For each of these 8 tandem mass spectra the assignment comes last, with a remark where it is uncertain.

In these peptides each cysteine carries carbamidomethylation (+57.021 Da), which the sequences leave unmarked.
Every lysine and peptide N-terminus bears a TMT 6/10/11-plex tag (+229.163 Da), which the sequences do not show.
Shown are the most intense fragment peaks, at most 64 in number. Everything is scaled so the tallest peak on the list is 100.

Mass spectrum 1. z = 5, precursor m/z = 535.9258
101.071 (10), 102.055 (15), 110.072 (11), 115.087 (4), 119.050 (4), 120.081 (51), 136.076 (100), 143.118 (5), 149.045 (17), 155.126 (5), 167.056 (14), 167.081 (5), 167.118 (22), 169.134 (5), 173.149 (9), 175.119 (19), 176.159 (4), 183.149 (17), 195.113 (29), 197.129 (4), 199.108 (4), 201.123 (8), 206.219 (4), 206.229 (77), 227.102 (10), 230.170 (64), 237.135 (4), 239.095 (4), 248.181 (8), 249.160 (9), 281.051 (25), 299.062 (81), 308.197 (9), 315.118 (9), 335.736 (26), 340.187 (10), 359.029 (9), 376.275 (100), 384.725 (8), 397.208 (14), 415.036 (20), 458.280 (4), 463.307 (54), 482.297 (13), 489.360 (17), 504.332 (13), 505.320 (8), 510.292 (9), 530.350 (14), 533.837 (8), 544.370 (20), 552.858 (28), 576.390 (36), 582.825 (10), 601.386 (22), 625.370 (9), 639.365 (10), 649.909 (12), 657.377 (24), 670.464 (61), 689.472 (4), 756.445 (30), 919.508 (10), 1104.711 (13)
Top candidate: KT[Phospho]PELGIVPPPPIPRPAK at M+1
Confidence: 99%
Theoretical neutral mass: 2673.5955 Da
Explained peaks: imm(E) at 102.06, tag ion at 230.17, int. PPI at 308.20, b2-H3PO4++ at 335.74, int. PEL at 340.19, y1+ at 376.28, b2++ at 384.73, int. PELG at 397.21, y7++ at 504.33, int. PELGI at 510.29, b6-H3PO4++ at 533.84, y3+ at 544.37, y8++ at 552.86, b6++ at 582.83, y9++ at 601.39, b7++ at 639.37, y10++ at 649.91, b2-H3PO4+ at 670.46, y8+ at 1104.71

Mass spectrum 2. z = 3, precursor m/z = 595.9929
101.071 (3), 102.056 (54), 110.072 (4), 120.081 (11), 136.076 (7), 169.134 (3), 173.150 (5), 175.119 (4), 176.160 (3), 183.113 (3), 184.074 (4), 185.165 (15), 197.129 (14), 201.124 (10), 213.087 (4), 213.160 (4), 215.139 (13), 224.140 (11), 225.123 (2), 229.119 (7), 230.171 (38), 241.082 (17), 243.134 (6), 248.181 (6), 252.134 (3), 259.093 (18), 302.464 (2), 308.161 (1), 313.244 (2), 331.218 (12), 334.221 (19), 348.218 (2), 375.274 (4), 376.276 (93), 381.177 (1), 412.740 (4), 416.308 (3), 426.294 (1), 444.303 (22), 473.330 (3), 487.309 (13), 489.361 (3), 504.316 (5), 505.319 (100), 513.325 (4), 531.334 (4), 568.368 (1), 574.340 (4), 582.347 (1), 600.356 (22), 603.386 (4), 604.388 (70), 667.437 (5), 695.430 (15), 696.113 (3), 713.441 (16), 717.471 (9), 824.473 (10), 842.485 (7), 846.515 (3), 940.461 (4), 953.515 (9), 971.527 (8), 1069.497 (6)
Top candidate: TISS[Phospho]LEEIVEK
Confidence: 95%
Theoretical neutral mass: 1784.9578 Da
Explained peaks: imm(E) at 102.06, int. IS-H2O at 183.11, int. IV-CO at 185.17, int. IS at 201.12, int. IV at 213.16, int. LE-CO at 215.14, int. LE-H2O at 225.12, int. VE at 229.12, tag ion at 230.17, int. EE-H2O at 241.08, int. LE at 243.13, int. EE at 259.09, b1+ at 331.22, y1+ at 376.28, a2+ at 416.31, b2-H2O+ at 426.29, b2+ at 444.30, y2-H2O+ at 487.31, y2+ at 505.32, b3-H2O+ at 513.33, b3+ at 531.33, b4-H3PO4+ at 600.36, y3+ at 604.39, b5-H3PO4+ at 713.44, y4+ at 717.47, b6-H3PO4+ at 842.49, y5+ at 846.52, b6+ at 940.46, b7-H3PO4+ at 971.53, b7+ at 1069.50

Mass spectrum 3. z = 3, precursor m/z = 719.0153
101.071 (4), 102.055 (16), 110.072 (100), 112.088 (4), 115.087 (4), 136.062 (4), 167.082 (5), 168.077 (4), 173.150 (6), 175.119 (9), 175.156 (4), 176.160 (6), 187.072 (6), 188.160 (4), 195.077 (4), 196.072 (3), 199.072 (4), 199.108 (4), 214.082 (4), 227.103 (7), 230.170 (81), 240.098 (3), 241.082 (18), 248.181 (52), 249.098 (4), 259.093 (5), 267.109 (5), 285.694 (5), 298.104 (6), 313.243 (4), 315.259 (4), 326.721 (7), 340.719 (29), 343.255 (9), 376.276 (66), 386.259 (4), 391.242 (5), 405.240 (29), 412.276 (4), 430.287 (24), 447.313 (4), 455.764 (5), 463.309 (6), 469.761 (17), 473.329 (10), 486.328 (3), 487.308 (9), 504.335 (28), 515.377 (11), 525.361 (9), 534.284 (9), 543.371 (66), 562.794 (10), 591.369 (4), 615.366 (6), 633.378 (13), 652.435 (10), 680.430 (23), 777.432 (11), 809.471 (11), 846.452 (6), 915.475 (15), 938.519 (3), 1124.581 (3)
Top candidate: LSLHEEEGSS[Phospho]GSEQK
Confidence: 70%
Alternative assignments: LSLHEEEGS[Phospho]SGSEQK, probability 15%; LSLHEEEGSSGS[Phospho]EQK, probability 10%
The peaks do not settle the modification site.
Explained peaks, taking the likeliest candidate: imm(Q) at 101.07, imm(E) at 102.06, imm(H) at 110.07, int. EG at 187.07, tag ion at 230.17, int. EE-H2O at 241.08, int. HE-H2O at 249.10, int. EE at 259.09, int. HE at 267.11, a1+ at 315.26, b4++ at 340.72, b1+ at 343.26, y1+ at 376.28, b5++ at 405.24, b2-H2O+ at 412.28, b2+ at 430.29, b6++ at 469.76, y2-H2O+ at 486.33, y2-NH3+ at 487.31, y2+ at 504.34, a3+ at 515.38, b3-H2O+ at 525.36, b7++ at 534.28, b3+ at 543.37, b8++ at 562.79, y3-H2O+ at 615.37, y3+ at 633.38, a4+ at 652.44, b4+ at 680.43, y5+ at 777.43, b5+ at 809.47, y6-H3PO4+ at 846.45, b6+ at 938.52, b8+ at 1124.58

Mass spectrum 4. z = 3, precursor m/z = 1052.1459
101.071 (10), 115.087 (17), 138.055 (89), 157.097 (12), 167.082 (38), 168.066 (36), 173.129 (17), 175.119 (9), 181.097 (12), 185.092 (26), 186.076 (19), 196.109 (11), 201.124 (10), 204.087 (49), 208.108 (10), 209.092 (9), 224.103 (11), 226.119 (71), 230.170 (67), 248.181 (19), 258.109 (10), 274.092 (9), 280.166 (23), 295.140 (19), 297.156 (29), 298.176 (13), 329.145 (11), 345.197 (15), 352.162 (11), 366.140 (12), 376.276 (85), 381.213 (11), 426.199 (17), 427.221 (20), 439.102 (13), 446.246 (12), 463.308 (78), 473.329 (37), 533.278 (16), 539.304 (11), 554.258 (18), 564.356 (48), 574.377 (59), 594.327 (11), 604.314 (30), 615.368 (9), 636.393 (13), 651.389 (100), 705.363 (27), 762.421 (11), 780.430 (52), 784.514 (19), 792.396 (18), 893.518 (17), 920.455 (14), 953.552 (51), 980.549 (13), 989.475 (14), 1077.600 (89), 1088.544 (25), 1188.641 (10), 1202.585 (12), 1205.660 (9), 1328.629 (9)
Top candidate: DTSATSQS[Phospho]VNGS[Phospho]PQAEQPSLESTSK
Confidence: 98%
Theoretical neutral mass: 3153.4158 Da
Explained peaks: imm(Q) at 101.07, int. PS-CO at 157.10, int. PS-H2O at 167.08, int. SL-CO at 173.13, int. PS at 185.09, int. SL at 201.12, int. PQ at 226.12, tag ion at 230.17, int. EQ at 258.11, int. PSL-H2O at 280.17, int. PQA at 297.16, int. PSL at 298.18, int. QAE at 329.15, b1+ at 345.20, y1+ at 376.28, int. PQAE at 426.20, int. PSLE at 427.22, b2+ at 446.25, y2+ at 463.31, b3+ at 533.28, y8++ at 539.30, int. PQAEQ at 554.26, y3+ at 564.36, y9-H2O++ at 594.33, b4+ at 604.31, y4+ at 651.39, b5+ at 705.36, y5-H2O+ at 762.42, y5+ at 780.43, b6+ at 792.40, y6+ at 893.52, b7+ at 920.46, y7+ at 980.55, b8-H3PO4+ at 989.48, y8+ at 1077.60, b9-H3PO4+ at 1088.54, y9-NH3+ at 1188.64, b10-H3PO4+ at 1202.59, y9+ at 1205.66

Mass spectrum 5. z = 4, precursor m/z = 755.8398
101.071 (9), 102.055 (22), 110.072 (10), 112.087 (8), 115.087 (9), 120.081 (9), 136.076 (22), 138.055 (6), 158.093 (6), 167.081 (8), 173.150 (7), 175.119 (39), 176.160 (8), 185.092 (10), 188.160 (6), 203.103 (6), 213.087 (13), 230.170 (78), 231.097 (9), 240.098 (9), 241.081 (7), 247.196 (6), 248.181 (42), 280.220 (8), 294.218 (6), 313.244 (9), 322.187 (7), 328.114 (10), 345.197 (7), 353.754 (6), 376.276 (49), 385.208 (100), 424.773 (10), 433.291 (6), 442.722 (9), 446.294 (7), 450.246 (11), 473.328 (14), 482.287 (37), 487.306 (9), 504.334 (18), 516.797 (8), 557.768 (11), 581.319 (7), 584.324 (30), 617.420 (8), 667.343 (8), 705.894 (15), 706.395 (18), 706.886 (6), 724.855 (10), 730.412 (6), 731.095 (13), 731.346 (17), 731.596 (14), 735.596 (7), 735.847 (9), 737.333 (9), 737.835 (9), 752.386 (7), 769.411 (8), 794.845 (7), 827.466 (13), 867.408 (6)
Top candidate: KFNDS[Phospho]EGDDTEETEDYRQFR at M+1
Confidence: 99%
Theoretical neutral mass: 3018.3286 Da
Explained peaks: imm(Q) at 101.07, imm(E) at 102.06, imm(R-NH3) at 112.09, imm(F) at 120.08, imm(Y) at 136.08, y1-NH3+ at 158.09, y1+ at 175.12, tag ion at 230.17, b1++ at 294.22, y2+ at 322.19, y5++ at 385.21, b3++ at 424.77, y6++ at 442.72, y3+ at 450.25, b4++ at 482.29, b5-H3PO4++ at 516.80, y8++ at 557.77, b6-H3PO4++ at 581.32, b8-H3PO4++ at 667.34, b9-H3PO4++ at 724.86, parent-H3PO4++++ at 731.10, parent-H3PO4++++ M+1 at 731.35, parent-H3PO4++++ M+2 at 731.60, y11++ at 737.33, y11++ M+1 at 737.84, y5-NH3+ at 752.39, y5+ at 769.41, y12++ at 794.85, y6-NH3+ at 867.41

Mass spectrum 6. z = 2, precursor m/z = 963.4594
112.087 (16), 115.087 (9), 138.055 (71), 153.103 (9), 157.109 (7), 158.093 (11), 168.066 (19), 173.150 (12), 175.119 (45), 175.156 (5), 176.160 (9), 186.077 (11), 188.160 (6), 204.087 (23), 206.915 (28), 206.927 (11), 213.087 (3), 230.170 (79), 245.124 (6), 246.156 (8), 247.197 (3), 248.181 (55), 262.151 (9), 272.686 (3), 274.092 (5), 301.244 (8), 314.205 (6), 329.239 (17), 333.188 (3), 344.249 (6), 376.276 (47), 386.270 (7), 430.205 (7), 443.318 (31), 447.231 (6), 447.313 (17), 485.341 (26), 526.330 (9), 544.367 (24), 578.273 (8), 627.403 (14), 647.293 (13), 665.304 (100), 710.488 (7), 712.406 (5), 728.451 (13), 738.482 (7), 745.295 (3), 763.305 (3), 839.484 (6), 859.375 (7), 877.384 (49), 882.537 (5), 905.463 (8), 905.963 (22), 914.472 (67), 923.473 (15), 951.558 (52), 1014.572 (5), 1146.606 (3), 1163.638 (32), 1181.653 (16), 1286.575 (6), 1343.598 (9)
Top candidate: VRGPVSGS[Phospho]PDSMNASR
Confidence: 98%
Theoretical neutral mass: 1924.9029 Da
Explained peaks: imm(R-NH3) at 112.09, y1-H2O+ at 157.11, y1-NH3+ at 158.09, y1+ at 175.12, int. PD at 213.09, tag ion at 230.17, y2-NH3+ at 245.12, y2+ at 262.15, a1+ at 301.24, b1+ at 329.24, y3+ at 333.19, y4-NH3+ at 430.21, y4+ at 447.23, b2+ at 485.34, y5+ at 578.27, y6-H2O+ at 647.29, y6+ at 665.30, a5+ at 710.49, b5+ at 738.48, y7-NH3+ at 763.31, y8-H2O+ at 859.38, y8+ at 877.38, b7+ at 882.54, parent-H3PO4++ at 914.47, b8-H3PO4+ at 951.56, b10-H3PO4+ at 1163.64, y13-H3PO4+ at 1286.58, y14-H3PO4+ at 1343.60

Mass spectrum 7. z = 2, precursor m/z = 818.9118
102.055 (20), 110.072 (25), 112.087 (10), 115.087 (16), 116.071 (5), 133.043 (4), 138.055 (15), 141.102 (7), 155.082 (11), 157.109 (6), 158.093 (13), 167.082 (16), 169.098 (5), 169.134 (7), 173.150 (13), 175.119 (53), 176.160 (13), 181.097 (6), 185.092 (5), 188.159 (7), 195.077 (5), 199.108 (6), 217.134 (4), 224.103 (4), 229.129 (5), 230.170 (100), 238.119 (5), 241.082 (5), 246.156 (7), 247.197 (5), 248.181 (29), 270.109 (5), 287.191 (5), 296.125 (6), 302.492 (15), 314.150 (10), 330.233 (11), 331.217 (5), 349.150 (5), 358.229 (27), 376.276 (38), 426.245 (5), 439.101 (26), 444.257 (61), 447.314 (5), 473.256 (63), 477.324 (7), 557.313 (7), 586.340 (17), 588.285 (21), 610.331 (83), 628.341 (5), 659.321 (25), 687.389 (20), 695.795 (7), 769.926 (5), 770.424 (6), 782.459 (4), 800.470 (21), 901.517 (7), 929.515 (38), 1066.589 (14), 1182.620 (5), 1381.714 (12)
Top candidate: QDITLEPS[Phospho]PTAR
Confidence: 99%
Theoretical neutral mass: 1635.8072 Da
Explained peaks: imm(E) at 102.06, imm(R-NH3) at 112.09, y1-H2O+ at 157.11, y1-NH3+ at 158.09, y1+ at 175.12, int. PT-H2O at 181.10, int. PT at 199.11, y2-NH3+ at 229.13, tag ion at 230.17, y2+ at 246.16, a1+ at 330.23, b1+ at 358.23, y4-H2O+ at 426.25, y4+ at 444.26, b2+ at 473.26, b3+ at 586.34, y6-H3PO4+ at 610.33, b4+ at 687.39, parent-H3PO4++ at 769.93, parent-H3PO4++ M+1 at 770.42, b5-H2O+ at 782.46, b5+ at 800.47, a6+ at 901.52, b6+ at 929.52, y10-H3PO4+ at 1066.59

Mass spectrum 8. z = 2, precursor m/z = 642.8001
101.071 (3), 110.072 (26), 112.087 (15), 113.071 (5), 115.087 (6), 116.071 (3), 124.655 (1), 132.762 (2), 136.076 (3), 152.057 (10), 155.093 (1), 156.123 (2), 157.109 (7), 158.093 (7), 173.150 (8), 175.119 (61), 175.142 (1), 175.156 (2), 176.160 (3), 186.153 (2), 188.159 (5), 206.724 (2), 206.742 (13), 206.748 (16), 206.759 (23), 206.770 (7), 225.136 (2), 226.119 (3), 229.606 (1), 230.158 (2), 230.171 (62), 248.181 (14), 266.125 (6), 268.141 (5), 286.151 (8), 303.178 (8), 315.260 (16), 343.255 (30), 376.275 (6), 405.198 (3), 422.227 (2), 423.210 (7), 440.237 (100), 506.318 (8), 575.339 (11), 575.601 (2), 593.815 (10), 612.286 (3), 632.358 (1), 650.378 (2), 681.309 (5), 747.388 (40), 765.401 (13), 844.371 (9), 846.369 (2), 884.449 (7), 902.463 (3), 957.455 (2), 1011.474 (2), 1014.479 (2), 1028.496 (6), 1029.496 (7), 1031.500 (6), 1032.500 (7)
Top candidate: LYS[Phospho]GDHQR
Confidence: 99%
Theoretical neutral mass: 1283.5863 Da
Explained peaks: imm(Q) at 101.07, imm(H) at 110.07, imm(R-NH3) at 112.09, imm(Y) at 136.08, y1-H2O+ at 157.11, y1-NH3+ at 158.09, y1+ at 175.12, tag ion at 230.17, int. HQ at 266.13, y2-NH3+ at 286.15, y2+ at 303.18, a1+ at 315.26, b1+ at 343.26, y3-H2O+ at 422.23, y3-NH3+ at 423.21, y3+ at 440.24, b2+ at 506.32, b3-H3PO4+ at 575.34, parent-H3PO4++ at 593.82, y5+ at 612.29, b4-H3PO4+ at 632.36, y6-H3PO4+ at 681.31, b5-H3PO4+ at 747.39, y7-H3PO4+ at 844.37, b6-H3PO4+ at 884.45

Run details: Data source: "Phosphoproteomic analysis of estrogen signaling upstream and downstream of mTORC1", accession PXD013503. Sample source (organism): Homo sapiens. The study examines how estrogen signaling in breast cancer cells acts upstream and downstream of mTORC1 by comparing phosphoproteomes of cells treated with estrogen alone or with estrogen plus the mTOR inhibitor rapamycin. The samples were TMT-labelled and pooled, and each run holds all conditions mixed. Source instrument: Q Exactive.